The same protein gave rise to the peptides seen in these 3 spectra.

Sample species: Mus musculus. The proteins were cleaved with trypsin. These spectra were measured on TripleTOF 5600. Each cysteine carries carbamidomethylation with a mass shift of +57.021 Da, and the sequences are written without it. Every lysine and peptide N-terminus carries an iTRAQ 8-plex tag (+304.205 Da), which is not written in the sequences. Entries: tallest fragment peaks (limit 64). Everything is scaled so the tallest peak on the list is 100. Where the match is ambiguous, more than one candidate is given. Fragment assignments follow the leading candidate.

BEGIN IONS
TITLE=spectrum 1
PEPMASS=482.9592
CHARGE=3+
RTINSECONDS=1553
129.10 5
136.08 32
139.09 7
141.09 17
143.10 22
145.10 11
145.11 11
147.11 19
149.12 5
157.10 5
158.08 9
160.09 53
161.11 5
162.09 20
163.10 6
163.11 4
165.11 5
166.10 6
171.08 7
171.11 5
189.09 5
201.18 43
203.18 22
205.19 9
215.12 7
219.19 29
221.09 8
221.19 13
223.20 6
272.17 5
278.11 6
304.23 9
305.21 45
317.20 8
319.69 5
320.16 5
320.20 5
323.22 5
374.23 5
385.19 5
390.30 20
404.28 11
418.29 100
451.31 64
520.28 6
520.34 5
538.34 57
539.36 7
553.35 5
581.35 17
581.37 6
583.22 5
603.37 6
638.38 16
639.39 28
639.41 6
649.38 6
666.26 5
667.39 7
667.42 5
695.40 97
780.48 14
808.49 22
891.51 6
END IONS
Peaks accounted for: 451.31 is y1 +K; 538.34 is y2 +S; 639.39 is y3 +T; 320.20 is y3++; 418.29 is b1 +I; 581.35 is b2 +Y; 638.38 is b3 +G; 695.40 is b4 +G; 808.49 is b5 +L; 520.34 is y2-H2O; 891.51 is b6-H2O; 390.30 is a1; 553.35 is a2; 667.39 is a4; 780.48 is a5; 171.08 is int TS-H2O; 189.09 is int TS; 221.09 is int YG; 278.11 is int YGG; 136.08 is immonium Y; 305.21 is intact tag
Matches:
- IYGGLTSK - 0.99

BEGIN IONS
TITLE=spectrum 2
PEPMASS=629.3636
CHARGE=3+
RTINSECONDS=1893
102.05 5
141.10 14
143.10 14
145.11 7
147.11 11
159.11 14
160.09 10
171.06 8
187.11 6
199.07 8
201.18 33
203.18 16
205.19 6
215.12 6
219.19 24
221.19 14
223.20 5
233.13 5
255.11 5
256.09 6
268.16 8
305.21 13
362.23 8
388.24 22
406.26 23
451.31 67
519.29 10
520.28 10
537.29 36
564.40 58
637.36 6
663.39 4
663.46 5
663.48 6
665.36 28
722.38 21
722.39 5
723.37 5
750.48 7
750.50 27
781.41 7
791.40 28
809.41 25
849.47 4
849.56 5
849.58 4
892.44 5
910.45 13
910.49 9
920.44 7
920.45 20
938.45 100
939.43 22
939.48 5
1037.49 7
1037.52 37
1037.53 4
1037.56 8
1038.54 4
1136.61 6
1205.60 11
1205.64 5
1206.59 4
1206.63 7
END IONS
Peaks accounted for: 451.31 is y1 +K; 564.40 is y2 +L; 663.48 is y3 +V; 750.50 is y4 +S; 849.58 is y5 +V; 406.26 is b1 +T; 537.29 is b2 +M; 665.36 is b3 +Q; 722.38 is b4 +G; 809.41 is b5 +S; 938.45 is b6 +E; 1037.53 is b7 +V; 1136.61 is b8 +V; 519.29 is b2-H2O; 791.40 is b5-H2O; 920.45 is b6-H2O; 1205.60 is b9-H2O; 1206.59 is b9-NH3; 637.36 is a3; 781.41 is a5; 159.11 is int VS-CO; 187.11 is int VS; 102.05 is immonium E
Matches:
- TMQGSEVVSVLK - 0.99

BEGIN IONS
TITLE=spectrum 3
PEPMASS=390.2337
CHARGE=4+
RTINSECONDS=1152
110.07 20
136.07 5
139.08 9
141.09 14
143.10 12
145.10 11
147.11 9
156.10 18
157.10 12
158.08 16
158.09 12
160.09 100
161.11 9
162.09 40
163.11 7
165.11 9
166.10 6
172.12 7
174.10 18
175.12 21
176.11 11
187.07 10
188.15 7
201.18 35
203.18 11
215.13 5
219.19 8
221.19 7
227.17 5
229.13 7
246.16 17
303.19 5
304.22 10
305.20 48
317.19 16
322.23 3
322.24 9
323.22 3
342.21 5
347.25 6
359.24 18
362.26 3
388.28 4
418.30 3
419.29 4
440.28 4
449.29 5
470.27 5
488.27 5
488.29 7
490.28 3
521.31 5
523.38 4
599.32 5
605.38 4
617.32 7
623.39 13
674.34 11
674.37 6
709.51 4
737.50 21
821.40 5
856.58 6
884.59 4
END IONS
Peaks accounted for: 175.12 is y1 +R; 246.16 is y2 +A; 359.24 is y3 +I; 488.29 is y4 +E; 617.32 is y5 +E; 674.34 is y6 +G; 821.40 is y7 +F; 737.50 is b1 +K; 884.59 is b2 +F; 158.09 is y1-NH3; 229.13 is y2-NH3; 342.21 is y3-NH3; 470.27 is y4-H2O; 599.32 is y5-H2O; 709.51 is a1; 856.58 is a2
Matches:
- KFGEEIAR - 0.99

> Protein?
Programmed cell death 6-interacting protein (Pdcd6ip, Q9WU78).

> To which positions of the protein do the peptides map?
KFGEEIAR (269-276), TMQGSEVVSVLK (542-553), IYGGLTSK (607-614).

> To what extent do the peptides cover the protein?
That is 28 of 869 residues, so 3%.